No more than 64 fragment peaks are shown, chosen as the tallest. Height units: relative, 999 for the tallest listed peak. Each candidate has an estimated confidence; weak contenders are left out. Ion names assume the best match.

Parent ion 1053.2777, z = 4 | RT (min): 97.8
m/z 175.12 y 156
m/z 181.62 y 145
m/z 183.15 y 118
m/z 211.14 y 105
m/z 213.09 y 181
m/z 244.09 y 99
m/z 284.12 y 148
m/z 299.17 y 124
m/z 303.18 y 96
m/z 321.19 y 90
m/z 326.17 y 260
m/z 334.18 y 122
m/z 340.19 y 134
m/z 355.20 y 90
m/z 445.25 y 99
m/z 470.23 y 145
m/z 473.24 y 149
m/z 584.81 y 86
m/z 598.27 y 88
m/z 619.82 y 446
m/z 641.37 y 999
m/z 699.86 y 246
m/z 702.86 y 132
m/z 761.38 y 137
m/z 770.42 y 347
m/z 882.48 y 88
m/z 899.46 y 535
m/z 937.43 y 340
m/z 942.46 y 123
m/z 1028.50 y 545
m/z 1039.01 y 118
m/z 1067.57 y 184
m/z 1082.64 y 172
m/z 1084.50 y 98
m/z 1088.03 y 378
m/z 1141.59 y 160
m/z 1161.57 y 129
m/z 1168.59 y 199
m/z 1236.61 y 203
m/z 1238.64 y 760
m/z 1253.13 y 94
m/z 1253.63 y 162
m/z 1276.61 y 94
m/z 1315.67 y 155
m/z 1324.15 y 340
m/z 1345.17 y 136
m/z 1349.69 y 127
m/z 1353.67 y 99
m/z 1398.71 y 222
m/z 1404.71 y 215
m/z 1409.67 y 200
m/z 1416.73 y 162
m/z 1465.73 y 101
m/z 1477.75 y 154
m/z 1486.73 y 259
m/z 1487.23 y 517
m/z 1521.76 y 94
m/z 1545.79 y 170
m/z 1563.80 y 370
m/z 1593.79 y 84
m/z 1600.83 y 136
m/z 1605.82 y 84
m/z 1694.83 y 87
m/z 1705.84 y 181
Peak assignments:
175.12: y1
303.18: y2
641.37: y5
321.19: y5²⁺
770.42: y6
899.46: y7
1028.50: y8
1141.59: y9
1238.64: y10
619.82: y10²⁺
1353.67: y11
1521.76: y13
761.38: y13²⁺
1705.84: y15
1088.03: y19²⁺
1161.57: y20²⁺
1324.15: y23²⁺
334.18: b3
882.48: b8
1067.57: b10
584.81: b11²⁺
1416.73: b13
1563.80: b14
1253.13: b22²⁺
1345.17: b24²⁺
1486.73: b27²⁺
1398.71: b13-H2O
699.86: b13-H2O²⁺
1545.79: b14-H2O
183.15: int. PL-CO
211.14: int. PL
213.09: int. PD
284.12: int. PAD
326.17: int. PDL
340.19: int. PLE
355.20: int. PEK
470.23: int. PEKD
473.24: int. FPDL
598.27: int. PLEEE
1253.63: b22²⁺+i
1487.23: b27²⁺+i
Peptide candidates:
  VAYVQLAHGQTFTFPDLFPEKDPSPADPLEEEPQLQR (99%)
Precursor mass error: +2.9 ppm
Order taken from the database: V1-Y3, V4-H8, G9-Q10, F12-T13, P15-L17, P19-D22, P23-S24, P25-A26, P33-L35

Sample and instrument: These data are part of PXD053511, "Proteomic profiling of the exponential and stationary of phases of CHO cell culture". The analysed material came from Cricetulus griseus. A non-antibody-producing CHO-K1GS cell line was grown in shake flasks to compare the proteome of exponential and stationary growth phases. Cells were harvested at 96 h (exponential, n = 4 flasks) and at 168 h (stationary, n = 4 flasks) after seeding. Protein cleavage by trypsin. MS/MS on Orbitrap Eclipse, fragmentation by HCD.